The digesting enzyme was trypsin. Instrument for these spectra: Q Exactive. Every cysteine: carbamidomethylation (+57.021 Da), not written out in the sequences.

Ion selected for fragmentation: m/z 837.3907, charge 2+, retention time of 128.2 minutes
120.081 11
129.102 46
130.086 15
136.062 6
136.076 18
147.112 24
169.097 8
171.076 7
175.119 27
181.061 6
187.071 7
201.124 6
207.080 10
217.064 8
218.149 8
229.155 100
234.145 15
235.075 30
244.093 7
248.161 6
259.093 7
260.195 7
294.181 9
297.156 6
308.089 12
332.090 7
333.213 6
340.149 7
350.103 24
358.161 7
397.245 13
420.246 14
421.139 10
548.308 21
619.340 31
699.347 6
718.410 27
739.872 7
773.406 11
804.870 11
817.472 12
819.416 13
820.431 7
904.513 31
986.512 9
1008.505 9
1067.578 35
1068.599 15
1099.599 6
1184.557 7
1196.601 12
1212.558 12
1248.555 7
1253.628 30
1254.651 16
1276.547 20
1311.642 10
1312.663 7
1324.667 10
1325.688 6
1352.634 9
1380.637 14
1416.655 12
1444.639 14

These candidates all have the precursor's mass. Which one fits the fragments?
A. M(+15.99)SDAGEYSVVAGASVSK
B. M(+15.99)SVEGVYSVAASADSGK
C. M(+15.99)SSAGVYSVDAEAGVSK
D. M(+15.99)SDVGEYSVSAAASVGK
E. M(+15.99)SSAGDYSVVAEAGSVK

A

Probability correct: 0.99
Fragment matches:
129.102	y1-H2O
1067.578	y11
619.340	y7
904.513	y10
1253.628	y13
235.075	b2
718.410	y8
350.103	b3
147.112	y1
548.308	y6
136.076	imm Y
130.086	y1-NH3
234.145	y2
420.246	y4
817.472	y9
1196.601	y12
1324.667	y14
421.139	b4
207.080	a2
217.064	b2-H2O
332.090	b3-H2O
244.093	internal DAG
171.076	b2-CH4SO
187.071	internal DA
333.213	y3